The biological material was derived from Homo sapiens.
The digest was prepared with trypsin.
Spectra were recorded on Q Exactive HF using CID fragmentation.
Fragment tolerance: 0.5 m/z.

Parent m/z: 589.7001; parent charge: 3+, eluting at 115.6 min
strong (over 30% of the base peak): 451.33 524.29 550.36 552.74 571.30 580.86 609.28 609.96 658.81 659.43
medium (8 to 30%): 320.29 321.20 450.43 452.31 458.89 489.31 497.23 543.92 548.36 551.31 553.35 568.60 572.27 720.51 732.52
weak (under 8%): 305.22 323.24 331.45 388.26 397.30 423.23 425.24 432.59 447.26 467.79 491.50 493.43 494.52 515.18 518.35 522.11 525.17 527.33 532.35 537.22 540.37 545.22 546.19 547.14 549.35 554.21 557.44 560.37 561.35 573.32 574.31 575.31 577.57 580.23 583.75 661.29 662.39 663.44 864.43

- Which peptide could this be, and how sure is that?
  [TMTpro]-QDLTTALGLVK[TMTpro] (prob. 99%)

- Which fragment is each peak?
  y1 at 451.33, y1 M+1 at 452.31, b6-H2O^2 at 458.89, b7^2 at 524.29, b8-H2O^2 at 543.92, b2 at 548.36, b2 M+1 at 549.35, y2 at 550.36, y2 M+1 at 551.31, b8^2 at 552.74, b9^2 at 609.28, b10^2 at 658.81, b3 at 661.29, y3 at 663.44, y4 at 720.51